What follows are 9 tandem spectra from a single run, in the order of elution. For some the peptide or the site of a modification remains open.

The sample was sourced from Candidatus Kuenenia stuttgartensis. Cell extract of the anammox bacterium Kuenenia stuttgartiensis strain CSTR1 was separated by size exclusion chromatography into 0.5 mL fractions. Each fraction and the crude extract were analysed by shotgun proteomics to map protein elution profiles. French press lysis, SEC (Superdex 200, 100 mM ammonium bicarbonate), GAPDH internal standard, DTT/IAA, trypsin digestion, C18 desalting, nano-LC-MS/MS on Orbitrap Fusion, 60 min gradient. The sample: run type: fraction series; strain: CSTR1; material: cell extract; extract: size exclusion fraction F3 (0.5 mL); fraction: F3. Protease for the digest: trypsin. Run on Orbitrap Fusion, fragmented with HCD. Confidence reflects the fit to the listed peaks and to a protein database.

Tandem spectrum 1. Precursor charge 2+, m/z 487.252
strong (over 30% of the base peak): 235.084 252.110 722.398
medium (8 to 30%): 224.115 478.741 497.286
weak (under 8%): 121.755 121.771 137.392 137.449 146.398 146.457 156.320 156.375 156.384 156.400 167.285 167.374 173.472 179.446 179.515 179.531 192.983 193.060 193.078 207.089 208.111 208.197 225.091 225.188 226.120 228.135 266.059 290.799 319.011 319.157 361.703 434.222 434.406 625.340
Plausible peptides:
#1 NHPQPQPR (0.55)
#2 anything else (0.45)
Observed mass: 972.489 Da
Peak assignments: 224.115 (a2) | 226.120 (internal PQ) | 235.084 (b2-NH3) | 252.110 (b2) | 361.703 (y6++) | 478.741 (parent-NH3++) | 497.286 (y4) | 625.340 (y5) | 722.398 (y6)

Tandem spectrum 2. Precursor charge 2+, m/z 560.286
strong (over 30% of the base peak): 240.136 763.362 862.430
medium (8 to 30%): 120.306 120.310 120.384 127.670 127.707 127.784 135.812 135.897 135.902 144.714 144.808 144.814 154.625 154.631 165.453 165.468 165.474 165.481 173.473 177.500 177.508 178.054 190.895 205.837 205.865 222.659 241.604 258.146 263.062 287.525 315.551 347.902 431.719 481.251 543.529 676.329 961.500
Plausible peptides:
#1 GTVVSDEREK (0.80)
#2 anything else (0.20)
Observed mass: 1118.557 Da
Peak assignments: 240.136 (b3-H2O) | 258.146 (b3) | 431.719 (y7++) | 481.251 (y8++) | 676.329 (y5) | 763.362 (y6) | 862.430 (y7) | 961.500 (y8)

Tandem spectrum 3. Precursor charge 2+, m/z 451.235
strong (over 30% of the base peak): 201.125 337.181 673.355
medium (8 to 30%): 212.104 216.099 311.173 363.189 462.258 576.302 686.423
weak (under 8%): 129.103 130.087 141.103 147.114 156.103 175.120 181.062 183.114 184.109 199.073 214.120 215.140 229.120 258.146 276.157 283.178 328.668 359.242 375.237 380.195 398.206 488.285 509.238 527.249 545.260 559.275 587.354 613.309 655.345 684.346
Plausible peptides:
#1 DIPNVSEK (0.95)
Modifications: none
Bond coverage: 6 of 7
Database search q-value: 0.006
Observed mass: 900.455 Da
Order taken from the database: D1-I2
Peak assignments: 129.103 (y1-H2O) | 130.087 (y1-NH3) | 147.114 (y1) | 184.109 (internal PN-CO) | 201.125 (a2) | 212.104 (internal PN) | 214.120 (internal NV) | 229.120 (b2) | 258.146 (y2-H2O) | 276.157 (y2) | 311.173 (internal PNV) | 328.668 (y6-NH3++) | 337.181 (y6++) | 363.189 (y3) | 398.206 (internal PNVS) | 462.258 (y4) | 527.249 (internal PNVSE) | 559.275 (y5-NH3) | 576.302 (y5) | 655.345 (y6-H2O) | 673.355 (y6)

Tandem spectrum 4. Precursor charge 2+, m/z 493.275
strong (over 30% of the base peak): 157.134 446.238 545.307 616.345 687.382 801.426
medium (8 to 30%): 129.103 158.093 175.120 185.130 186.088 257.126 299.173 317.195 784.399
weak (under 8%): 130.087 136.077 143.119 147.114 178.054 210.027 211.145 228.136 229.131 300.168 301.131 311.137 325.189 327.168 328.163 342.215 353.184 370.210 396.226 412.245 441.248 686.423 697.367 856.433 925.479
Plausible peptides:
#1 ALGQDAALAR (0.30)
#2 ALGQADALAR (0.20)
#3 anything else (0.50)
Two adjacent residues could be the other way round.
Observed mass: 984.535 Da
Peak assignments for the first candidate: 157.134 (a2) | 158.093 (y1-NH3) | 175.120 (y1) | 185.130 (b2) | 186.088 (internal GQ) | 229.131 (y2-NH3) | 299.173 (internal LGQ) | 342.215 (y3-NH3) | 353.184 (b4-NH3) | 370.210 (b4) | 616.345 (y6) | 784.399 (y8-NH3) | 801.426 (y8)

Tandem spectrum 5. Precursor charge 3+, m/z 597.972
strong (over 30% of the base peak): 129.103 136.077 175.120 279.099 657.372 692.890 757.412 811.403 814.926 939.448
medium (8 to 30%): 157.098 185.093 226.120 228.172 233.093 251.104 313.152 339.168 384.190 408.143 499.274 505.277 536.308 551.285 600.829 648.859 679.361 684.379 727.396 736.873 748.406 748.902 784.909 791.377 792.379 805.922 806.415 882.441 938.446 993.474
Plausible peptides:
#1 YDEALEENREVLRR (0.99)
Modifications: none
Bond coverage: 7 of 13
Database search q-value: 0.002
Observed mass: 1790.894 Da
Order taken from the database: E7-R13
Peak assignments: 136.077 (imm Y) | 175.120 (y1) | 251.104 (a2) | 279.099 (b2) | 408.143 (b3) | 505.277 (y12+++) | 536.308 (y8++) | 600.829 (y9++) | 648.859 (y10-NH3++) | 657.372 (y10++) | 684.379 (y11-NH3++) | 692.890 (y11++) | 748.406 (y12-H2O++) | 748.902 (y12-NH3++) | 757.412 (y12++) | 805.922 (y13-H2O++) | 806.415 (y13-NH3++) | 814.926 (y13++)

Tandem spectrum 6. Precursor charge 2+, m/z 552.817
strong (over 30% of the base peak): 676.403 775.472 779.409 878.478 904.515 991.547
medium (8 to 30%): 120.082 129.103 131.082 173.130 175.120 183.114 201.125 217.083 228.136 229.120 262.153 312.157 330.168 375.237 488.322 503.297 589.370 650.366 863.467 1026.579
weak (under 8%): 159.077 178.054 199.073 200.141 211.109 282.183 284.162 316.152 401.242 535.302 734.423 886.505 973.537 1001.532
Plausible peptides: unidentified
Observed mass: 1103.619 Da

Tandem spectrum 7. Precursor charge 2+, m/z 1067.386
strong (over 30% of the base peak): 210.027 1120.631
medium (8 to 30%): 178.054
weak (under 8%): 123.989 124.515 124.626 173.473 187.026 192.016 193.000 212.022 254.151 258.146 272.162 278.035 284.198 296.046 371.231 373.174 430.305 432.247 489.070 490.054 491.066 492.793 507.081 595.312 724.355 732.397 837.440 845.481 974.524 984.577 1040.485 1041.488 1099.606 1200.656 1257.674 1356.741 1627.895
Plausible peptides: no peptide assigned
Observed mass: 2132.757 Da

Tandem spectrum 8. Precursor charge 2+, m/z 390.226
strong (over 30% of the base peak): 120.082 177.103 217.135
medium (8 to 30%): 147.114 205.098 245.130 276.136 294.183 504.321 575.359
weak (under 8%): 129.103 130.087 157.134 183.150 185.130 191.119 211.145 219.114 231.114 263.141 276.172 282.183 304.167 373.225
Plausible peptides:
#1 GFAIPFK (0.60)
#2 anything else (0.40)
Observed mass: 778.437 Da
Peak assignments: 120.082 (imm F) | 129.103 (y1-H2O) | 130.087 (y1-NH3) | 147.114 (y1) | 157.134 (internal AI-CO) | 177.103 (a2) | 183.150 (internal IP-CO) | 185.130 (internal AI) | 191.119 (internal FA-CO) | 205.098 (b2) | 211.145 (internal IP) | 217.135 (internal PF-CO) | 219.114 (internal FA) | 245.130 (internal PF) | 276.136 (b3) | 276.172 (y2-H2O) | 282.183 (internal AIP) | 294.183 (y2) | 373.225 (y3-H2O) | 504.321 (y4) | 575.359 (y5)

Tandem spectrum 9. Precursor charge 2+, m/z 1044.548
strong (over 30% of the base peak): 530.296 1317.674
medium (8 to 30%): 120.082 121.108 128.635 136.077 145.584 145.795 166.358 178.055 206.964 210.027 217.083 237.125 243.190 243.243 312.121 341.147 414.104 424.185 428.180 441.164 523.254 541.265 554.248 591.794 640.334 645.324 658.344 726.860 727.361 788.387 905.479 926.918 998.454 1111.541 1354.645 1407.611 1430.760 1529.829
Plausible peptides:
#1 DGSVSIVLPDSILFDPGQTK (0.90)
Modifications: none
Bond coverage: 6 of 19
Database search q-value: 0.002
Observed mass: 2087.081 Da
Order taken from the database: D1-I6, P9-I12, L13-F14, P16-K20
Peak assignments: 120.082 (imm F) | 341.147 (b4-H2O) | 428.180 (b5-H2O) | 530.296 (y5) | 541.265 (b6-H2O) | 640.334 (b7-H2O) | 645.324 (y6) | 658.344 (b7) | 905.479 (y8) | 1317.674 (y12) | 1430.760 (y13) | 1529.829 (y14)